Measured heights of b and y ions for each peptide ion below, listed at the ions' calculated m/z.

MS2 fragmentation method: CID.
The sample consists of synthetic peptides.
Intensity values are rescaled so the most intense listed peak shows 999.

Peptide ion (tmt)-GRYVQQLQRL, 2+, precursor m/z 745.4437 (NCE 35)
[288.2030, 10] y(2)+
[416.2616, 20] y(3)+
[443.2928, 50] b(2)+
[481.2745, 30] b(6)++
[529.3456, 40] y(4)+
[537.8165, 40] b(7)++
[601.8458, 130] b(8)++
[602.3515, 60] y(9)++
[606.3561, 20] b(3)+
[657.4042, 100] y(5)+
[679.8964, 999] b(9)++
[705.4245, 30] b(4)+
[785.4628, 30] y(6)+
[833.4831, 30] b(5)+
[884.5312, 50] y(7)+
[961.5417, 40] b(6)+
[1047.5946, 130] y(8)+
[1074.6257, 50] b(7)+
[1202.6843, 80] b(8)+
[1203.6957, 50] y(9)+

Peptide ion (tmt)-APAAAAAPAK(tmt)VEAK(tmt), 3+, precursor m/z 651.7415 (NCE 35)
[301.2073, 160] b(1)+
[376.2757, 40] y(1)+
[447.3128, 80] y(2)+
[469.2972, 20] b(3)+
[516.8445, 30] y(5)++
[540.3343, 50] b(4)+
[576.3555, 60] y(3)+
[600.8895, 410] y(7)++
[611.3714, 50] b(5)+
[636.4080, 70] y(8)++
[639.9003, 70] b(10)++
[671.9266, 70] y(9)++
[675.4238, 80] y(4)+
[682.4086, 70] b(6)+
[689.4346, 70] b(11)++
[707.4451, 100] y(10)++
[742.9637, 80] y(11)++
[753.4457, 180] b(7)+
[778.4822, 40] y(12)++
[789.4744, 50] b(13)++
[827.0086, 999] y(13)++
[1032.6818, 20] y(5)+
[1200.7716, 90] y(7)+
[1271.8087, 20] y(8)+

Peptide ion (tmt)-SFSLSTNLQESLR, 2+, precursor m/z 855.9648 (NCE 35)
[288.2030, 64] y(2)+
[317.2022, 370] b(1)+
[373.2138, 16] y(6)++
[375.2350, 435] y(3)+
[430.2352, 32] y(7)++
[464.2707, 354] b(2)+
[504.2776, 210] y(4)+
[524.2751, 32] y(9)++
[551.3027, 854] b(3)+
[580.8171, 64] y(10)++
[624.3331, 81] y(11)++
[632.3362, 242] y(5)+
[664.3867, 660] b(4)+
[697.8674, 81] y(12)++
[745.4203, 354] y(6)+
[751.4188, 644] b(5)+
[859.4632, 32] y(7)+
[960.5109, 548] y(8)+
[966.5094, 564] b(7)+
[1047.5430, 999] y(9)+
[1079.5934, 387] b(8)+
[1160.6270, 532] y(10)+
[1207.6520, 435] b(9)+
[1247.6591, 483] y(11)+
[1336.6946, 435] b(10)+
[1394.7274, 500] y(12)+
[1423.7267, 113] b(11)+
[1536.8107, 338] b(12)+

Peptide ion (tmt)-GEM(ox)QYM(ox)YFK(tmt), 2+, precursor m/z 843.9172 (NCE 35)
[287.1917, 110] b(1)+
[376.2757, 999] y(1)+
[416.2343, 739] b(2)+
[417.2251, 60] y(4)++
[523.3442, 809] y(2)+
[562.7860, 20] y(6)++
[563.2697, 190] b(3)+
[636.3037, 50] y(7)++
[686.4075, 719] y(3)+
[691.3282, 370] b(4)+
[700.8250, 100] y(8)++
[833.4429, 200] y(4)+
[854.3916, 370] b(5)+
[996.5062, 410] y(5)+
[1001.4269, 230] b(6)+
[1124.5648, 190] y(6)+
[1164.4904, 300] b(7)+
[1271.6002, 310] y(7)+
[1311.5587, 480] b(8)+
[1400.6428, 100] y(8)+

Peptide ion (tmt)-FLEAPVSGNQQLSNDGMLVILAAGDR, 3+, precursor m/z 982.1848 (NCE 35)
[347.1674, 130] y(3)+
[377.2386, 60] b(1)+
[418.2045, 220] y(4)+
[489.2416, 350] y(5)+
[490.3227, 160] b(2)+
[558.3157, 30] y(11)++
[602.3256, 619] y(6)+
[615.8292, 20] y(12)++
[619.3653, 300] b(3)+
[690.4024, 500] b(4)+
[715.4097, 889] y(7)+
[716.3666, 290] y(14)++
[772.9087, 20] y(15)++
[787.4551, 50] b(5)+
[814.4781, 360] y(8)+
[836.9380, 30] y(16)++
[886.5236, 509] b(6)+
[900.9673, 40] y(17)++
[927.5622, 270] y(9)+
[957.9887, 60] y(18)++
[1030.5770, 140] b(8)+
[1058.6027, 80] y(10)+
[1115.6241, 999] y(11)+
[1128.0760, 40] y(22)++
[1144.6200, 90] b(9)+
[1163.5946, 180] y(23)++
[1228.1160, 70] y(24)++
[1230.6511, 130] y(12)+
[1272.6786, 110] b(10)+
[1284.6580, 40] y(25)++
[1344.6940, 140] y(13)+
[1400.7372, 110] b(11)+
[1431.7261, 200] y(14)+
[1513.8212, 200] b(12)+
[1544.8101, 60] y(15)+
[1600.8533, 10] b(13)+
[1672.8687, 20] y(16)+
[1714.8961, 10] b(14)+
[1829.9231, 10] b(15)+

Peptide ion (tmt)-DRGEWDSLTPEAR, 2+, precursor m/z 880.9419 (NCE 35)
[246.1561, 20] y(2)+
[345.1971, 40] b(1)+
[444.7247, 10] y(8)++
[472.2514, 40] y(4)+
[494.7379, 40] b(6)++
[501.2982, 30] b(2)+
[537.7643, 10] y(9)++
[558.3197, 30] b(3)+
[573.2991, 30] y(5)+
[602.2856, 30] y(10)++
[645.3198, 20] b(9)++
[686.3832, 50] y(6)+
[687.3623, 110] b(4)+
[693.8462, 20] b(10)++
[708.8469, 380] y(12)++
[758.3675, 30] b(11)++
[773.4152, 999] y(7)+
[793.8860, 130] b(12)++
[873.4417, 170] b(5)+
[988.4686, 899] b(6)+
[1074.5215, 150] y(9)+
[1075.5006, 60] b(7)+
[1188.5847, 30] b(8)+
[1260.5854, 120] y(11)+
[1289.6323, 60] b(9)+
[1386.6851, 10] b(10)+
[1416.6866, 50] y(12)+
[1515.7277, 260] b(11)+
[1586.7648, 100] b(12)+

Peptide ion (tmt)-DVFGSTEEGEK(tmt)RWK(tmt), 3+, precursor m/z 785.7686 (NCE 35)
[345.1971, 367] b(1)+
[359.7317, 15] y(3)++
[376.2757, 176] y(1)+
[444.2656, 220] b(2)+
[538.3607, 999] y(4)++
[562.3550, 191] y(2)+
[591.3340, 147] b(3)+
[602.8820, 44] y(5)++
[631.3927, 984] y(6)++
[648.3555, 103] b(4)+
[695.9140, 720] y(7)++
[718.4562, 103] y(3)+
[735.3875, 118] b(5)+
[760.4353, 147] y(8)++
[810.9591, 59] y(9)++
[819.4248, 73] b(11)++
[836.4351, 73] b(6)+
[854.4752, 118] y(10)++
[882.9859, 382] y(11)++
[897.4753, 103] b(12)++
[956.5201, 617] y(12)++
[965.4777, 279] b(7)+
[990.5150, 147] b(13)++
[1006.0543, 691] y(13)++
[1075.7141, 73] y(4)+
[1094.5204, 338] b(8)+
[1151.5417, 29] b(9)+
[1261.7781, 29] y(6)+
[1280.5844, 220] b(10)+